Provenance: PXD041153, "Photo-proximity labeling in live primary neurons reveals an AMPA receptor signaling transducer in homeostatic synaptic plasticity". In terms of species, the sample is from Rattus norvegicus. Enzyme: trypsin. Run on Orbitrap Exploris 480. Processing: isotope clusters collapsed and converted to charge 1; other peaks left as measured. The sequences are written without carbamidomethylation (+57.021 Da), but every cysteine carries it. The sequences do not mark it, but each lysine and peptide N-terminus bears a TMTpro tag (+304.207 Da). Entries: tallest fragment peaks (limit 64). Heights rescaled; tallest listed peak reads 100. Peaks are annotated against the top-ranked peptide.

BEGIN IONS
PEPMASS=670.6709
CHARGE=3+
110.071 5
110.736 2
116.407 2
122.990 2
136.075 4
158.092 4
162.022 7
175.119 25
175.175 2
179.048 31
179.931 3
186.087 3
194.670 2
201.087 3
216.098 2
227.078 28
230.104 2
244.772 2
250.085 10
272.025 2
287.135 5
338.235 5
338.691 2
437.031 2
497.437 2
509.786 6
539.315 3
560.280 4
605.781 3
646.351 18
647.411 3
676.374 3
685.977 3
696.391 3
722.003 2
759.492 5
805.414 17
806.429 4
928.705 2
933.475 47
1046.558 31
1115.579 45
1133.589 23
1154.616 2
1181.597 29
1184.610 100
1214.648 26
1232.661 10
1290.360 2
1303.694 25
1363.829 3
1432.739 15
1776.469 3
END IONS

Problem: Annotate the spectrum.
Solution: 179.05: y1 +C; 250.09: y2 +A; 539.32: b2 +AY; 676.37: b3 +H; 338.69: b3^2; 805.41: b4 +E; 933.48: b5 +Q; 1046.56: b6 +L; 1133.59: b7 +S; 1232.66: b8 +V; 1303.69: b9 +A; 1432.74: b10 +E; 1115.58: b7-H2O; 1214.65: b8-H2O; 158.09: int. NA-CO; 186.09: int. NA; 201.09: int. AE; 216.10: int. TN; 287.14: int. TNA; 110.07: imm H; 136.08: imm Y

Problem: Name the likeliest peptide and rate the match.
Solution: {"AYHEQLSVAEITNAC": "high"}

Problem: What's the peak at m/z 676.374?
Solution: That peak, m/z 676.374, is b3: the first 3 residues (AYH), charge 1+.

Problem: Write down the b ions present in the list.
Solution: b2, b3, b4, b5, b6, b7, b8, b9 and b10.

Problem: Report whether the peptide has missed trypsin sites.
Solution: There are none.